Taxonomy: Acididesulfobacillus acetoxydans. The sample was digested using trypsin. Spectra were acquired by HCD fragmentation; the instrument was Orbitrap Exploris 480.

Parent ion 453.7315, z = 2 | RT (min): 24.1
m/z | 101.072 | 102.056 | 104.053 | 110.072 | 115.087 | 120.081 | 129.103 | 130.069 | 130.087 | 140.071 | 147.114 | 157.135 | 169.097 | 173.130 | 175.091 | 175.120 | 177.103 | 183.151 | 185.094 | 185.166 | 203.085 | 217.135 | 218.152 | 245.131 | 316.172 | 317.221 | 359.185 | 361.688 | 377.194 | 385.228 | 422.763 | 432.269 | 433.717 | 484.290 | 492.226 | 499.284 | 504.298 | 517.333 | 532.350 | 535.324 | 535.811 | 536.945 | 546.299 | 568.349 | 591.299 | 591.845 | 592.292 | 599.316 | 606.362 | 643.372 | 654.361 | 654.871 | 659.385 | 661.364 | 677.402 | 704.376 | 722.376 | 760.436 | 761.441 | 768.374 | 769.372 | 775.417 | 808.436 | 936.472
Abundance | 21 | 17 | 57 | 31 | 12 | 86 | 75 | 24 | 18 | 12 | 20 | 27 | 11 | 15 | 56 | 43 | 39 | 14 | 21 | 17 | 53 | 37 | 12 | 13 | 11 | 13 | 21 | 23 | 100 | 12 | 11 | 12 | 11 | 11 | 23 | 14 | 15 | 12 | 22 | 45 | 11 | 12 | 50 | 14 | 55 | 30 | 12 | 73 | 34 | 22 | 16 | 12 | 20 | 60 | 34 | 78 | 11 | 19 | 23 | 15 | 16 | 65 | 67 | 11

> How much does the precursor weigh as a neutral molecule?
Evaluating 2 × (m/z − 1.00728) gives 905.448 Da.

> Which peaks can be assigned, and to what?
175.120 -> y1 +R | 377.194 -> y2 +W[+15.9949] | 492.226 -> y3 +D | 591.299 -> y4 +V | 704.376 -> y5 +I | 775.417 -> y6 +A | 203.085 -> b2 +MA | 316.172 -> b3 +I | 359.185 -> y2-H2O | 175.091 -> a2 | 104.053 -> immonium M

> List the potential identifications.
MAIVDW[+15.9949]R [probable]

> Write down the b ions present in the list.
b2 and b3.